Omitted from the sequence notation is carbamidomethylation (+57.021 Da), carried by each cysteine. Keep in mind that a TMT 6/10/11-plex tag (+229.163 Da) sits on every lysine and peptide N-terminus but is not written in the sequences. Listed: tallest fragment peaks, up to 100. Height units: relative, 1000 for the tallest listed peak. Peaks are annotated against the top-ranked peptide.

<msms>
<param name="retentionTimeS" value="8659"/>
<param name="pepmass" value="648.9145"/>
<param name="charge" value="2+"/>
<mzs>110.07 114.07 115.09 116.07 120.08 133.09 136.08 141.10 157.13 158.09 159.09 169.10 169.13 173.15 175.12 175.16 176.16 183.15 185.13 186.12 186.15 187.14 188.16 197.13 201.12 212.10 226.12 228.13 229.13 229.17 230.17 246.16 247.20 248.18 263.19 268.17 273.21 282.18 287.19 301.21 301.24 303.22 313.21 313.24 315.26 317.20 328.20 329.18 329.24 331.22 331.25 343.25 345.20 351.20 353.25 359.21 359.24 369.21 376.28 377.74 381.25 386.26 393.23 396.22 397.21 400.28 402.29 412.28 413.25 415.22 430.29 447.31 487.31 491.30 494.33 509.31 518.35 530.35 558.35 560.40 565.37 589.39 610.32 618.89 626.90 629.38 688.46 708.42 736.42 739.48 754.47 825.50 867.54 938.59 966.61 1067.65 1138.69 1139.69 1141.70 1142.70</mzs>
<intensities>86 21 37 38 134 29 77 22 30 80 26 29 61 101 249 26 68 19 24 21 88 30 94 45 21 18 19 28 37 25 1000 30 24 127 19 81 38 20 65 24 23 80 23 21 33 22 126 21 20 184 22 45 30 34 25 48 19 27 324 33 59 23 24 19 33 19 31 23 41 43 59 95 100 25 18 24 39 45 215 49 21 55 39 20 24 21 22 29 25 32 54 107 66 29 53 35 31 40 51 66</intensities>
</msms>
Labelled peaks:
175.12: y1
246.16: y2
359.24: y3
739.48: y7
867.54: y9
966.61: y10
331.22: b1
430.29: b2
487.31: b3
558.35: b4
754.47: b6
825.50: b7
938.59: b8
158.09: y1-NH3
229.13: y2-NH3
313.21: y6-NH3 2+
412.28: b2-H2O
303.22: a1
402.29: a2
530.35: a4
226.12: GAP internal
228.13: VGA internal
268.17: APV internal
381.25: PVAL internal
494.33: PVALL internal
565.37: PVALLA internal
230.17: intact tag
Peptide: TVGAPVALLAR, 0.99
Theoretical neutral mass: 1295.8128 Da
Precursor error: +1.3 ppm
Intensity explained: 46%
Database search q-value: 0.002
Protein match: Dihydrolipoamide acetyltransferase component of pyruvate dehydrogenase complex (EHUX00137_LOCUS40057, A0A7S3TKA3)
Neutral mass: 1295.814 Da
Peptide ends: one end was not made by the enzyme
Stretches of unproven order: P5-V6

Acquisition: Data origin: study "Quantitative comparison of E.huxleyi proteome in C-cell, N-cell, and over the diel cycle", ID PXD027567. The sample was obtained from Emiliania huxleyi. The proteins had been digested by trypsin. Spectra from Q Exactive HF, fragmentation method HCD.